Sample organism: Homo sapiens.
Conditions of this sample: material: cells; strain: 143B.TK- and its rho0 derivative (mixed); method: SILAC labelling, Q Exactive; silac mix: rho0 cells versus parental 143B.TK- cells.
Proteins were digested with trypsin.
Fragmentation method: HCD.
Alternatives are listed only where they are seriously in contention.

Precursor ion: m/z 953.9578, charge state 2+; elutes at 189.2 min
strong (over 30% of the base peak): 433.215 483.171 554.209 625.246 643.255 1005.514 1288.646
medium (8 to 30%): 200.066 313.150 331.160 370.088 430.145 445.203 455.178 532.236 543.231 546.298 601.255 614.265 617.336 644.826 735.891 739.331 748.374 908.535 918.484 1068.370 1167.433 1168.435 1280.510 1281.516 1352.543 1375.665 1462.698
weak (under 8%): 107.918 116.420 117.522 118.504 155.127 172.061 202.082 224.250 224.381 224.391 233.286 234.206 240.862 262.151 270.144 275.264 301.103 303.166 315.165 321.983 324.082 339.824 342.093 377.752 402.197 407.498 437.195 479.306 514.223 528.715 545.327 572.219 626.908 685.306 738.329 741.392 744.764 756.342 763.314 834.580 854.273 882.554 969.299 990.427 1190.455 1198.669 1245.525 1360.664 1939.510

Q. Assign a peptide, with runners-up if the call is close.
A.
- [+43.0058]-SSLNSSPWSGLMALGNSR, 99%

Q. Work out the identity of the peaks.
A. 200.07 -> b2-H2O, 202.08 -> internal-NS, 262.15 -> y2, 303.17 -> a3, 313.15 -> b3-H2O, 315.17 -> internal-SLN, 331.16 -> b3, 402.20 -> internal-SLNS, 433.22 -> y4, 445.20 -> b4, 514.22 -> b5-H2O, 532.24 -> b5, 546.30 -> y5, 601.26 -> b6-H2O, 617.34 -> y6, 644.83 -> y12 2+, 748.37 -> y7, 918.48 -> y9, 1005.51 -> y10, 1288.65 -> y12, 1375.67 -> y13, 1462.70 -> y14

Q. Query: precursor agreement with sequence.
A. Theoretical m/z 953.9574; mass error +0.4 ppm.

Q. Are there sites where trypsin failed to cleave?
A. No missed sites.

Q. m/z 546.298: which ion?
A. The peak at m/z 546.298 belongs to y5, i.e. the last 5 residues (LGNSR), charge 1+.

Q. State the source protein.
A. Dolichyl-diphosphooligosaccharide--protein glycosyltransferase subunit STT3B (STT3B, Q8TCJ2), residues 13 to 30.